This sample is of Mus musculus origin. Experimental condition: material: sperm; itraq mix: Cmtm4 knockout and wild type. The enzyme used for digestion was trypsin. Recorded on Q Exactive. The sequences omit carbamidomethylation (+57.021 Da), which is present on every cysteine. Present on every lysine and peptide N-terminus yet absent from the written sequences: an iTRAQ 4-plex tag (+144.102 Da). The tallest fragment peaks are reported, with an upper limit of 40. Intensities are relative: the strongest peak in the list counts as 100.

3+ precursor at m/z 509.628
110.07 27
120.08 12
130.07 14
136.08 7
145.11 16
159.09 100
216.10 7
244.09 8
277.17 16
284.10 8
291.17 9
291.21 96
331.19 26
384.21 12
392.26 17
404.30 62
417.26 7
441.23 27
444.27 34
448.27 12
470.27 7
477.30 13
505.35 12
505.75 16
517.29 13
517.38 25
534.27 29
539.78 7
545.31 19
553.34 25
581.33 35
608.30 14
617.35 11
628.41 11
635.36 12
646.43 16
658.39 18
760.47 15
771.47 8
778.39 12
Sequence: WIHWNELIK
Probability: 99%
Mods: only the fixed ones
Molecular formula: C69[13C]6H111N17[15N]2O15
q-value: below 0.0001
From protein: Dynein axonemal heavy chain 12 (Dnah12, Q3V0Q1)
Position in protein: 1836-1844
Protein's organism: Mus musculus
Precursor neutral mass: 1525.862 Da
Fragment matches: 110.07 -> immonium H, 145.11 -> cleaved tag, 159.09 -> immonium W, 216.10 -> internal NE-CO, 244.09 -> internal NE, 291.17 -> b3++, 291.21 -> y1+, 331.19 -> b1+, 384.21 -> b4++, 404.30 -> y2+, 441.23 -> b5++, 444.27 -> b2+, 505.75 -> b6++, 517.38 -> y3+, 553.34 -> a3+, 581.33 -> b3+, 628.41 -> y4-H2O+, 646.43 -> y4+, 760.47 -> y5+